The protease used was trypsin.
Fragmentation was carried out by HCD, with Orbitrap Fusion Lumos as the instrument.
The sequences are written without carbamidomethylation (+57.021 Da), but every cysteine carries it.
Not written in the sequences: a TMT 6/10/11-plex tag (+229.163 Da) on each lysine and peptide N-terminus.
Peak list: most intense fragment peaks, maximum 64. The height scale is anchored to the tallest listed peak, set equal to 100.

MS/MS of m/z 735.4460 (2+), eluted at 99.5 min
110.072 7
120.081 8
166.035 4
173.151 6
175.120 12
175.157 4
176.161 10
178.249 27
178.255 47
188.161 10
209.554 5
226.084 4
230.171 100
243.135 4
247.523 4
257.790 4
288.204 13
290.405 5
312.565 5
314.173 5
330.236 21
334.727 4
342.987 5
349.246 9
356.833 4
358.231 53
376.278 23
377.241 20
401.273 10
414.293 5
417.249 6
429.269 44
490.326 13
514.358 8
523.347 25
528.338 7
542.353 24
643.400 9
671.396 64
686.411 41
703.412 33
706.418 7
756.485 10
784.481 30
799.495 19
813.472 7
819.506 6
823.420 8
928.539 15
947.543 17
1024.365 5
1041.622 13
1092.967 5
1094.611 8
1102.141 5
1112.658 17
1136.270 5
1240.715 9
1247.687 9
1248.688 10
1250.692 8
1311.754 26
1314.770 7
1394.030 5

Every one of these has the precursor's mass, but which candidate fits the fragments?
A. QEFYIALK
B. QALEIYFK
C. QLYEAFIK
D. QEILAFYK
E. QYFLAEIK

(B)
Ion matches (b and y): 4 for A, 14 for B, 4 for C, 6 for D and 4 for E.

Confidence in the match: near certain
Interpreted peaks: 120.081 [imm. F]; 230.171 [cleaved tag]; 243.135 [LE internal]; 314.173 [ALE internal]; 330.236 [a1]; 358.231 [b1]; 376.278 [y1]; 401.273 [a2]; 429.269 [b2]; 514.358 [a3]; 523.347 [y2]; 542.353 [b3]; 643.400 [a4]; 671.396 [b4]; 686.411 [y3]; 756.485 [a5]; 784.481 [b5]; 799.495 [y4]; 928.539 [y5]; 947.543 [b6]; 1041.622 [y6]; 1094.611 [b7]; 1112.658 [y7]